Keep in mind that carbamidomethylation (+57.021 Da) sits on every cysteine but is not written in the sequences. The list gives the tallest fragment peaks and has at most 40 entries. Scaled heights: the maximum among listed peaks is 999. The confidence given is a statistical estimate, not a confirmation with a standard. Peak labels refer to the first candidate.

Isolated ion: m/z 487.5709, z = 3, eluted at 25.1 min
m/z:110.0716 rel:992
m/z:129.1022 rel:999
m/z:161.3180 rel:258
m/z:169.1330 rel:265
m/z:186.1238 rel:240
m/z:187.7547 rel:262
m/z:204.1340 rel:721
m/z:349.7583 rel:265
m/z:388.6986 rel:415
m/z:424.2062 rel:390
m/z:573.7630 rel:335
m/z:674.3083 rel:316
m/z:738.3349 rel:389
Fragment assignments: y2 204.1340; y12^2 573.7630; b2 186.1238; y1-H2O 129.1022
Rank 1: KGEKGDEGSQGSPGK
Est. probability: 0.60
Other contenders: n/a

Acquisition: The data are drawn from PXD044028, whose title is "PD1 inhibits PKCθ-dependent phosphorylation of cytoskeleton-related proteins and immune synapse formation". The sample analysed here came from Homo sapiens. Recorded for this sample: material: primary CD4 T cells; extract: anti-PKCθ immunoprecipitation. For digestion, trypsin was used.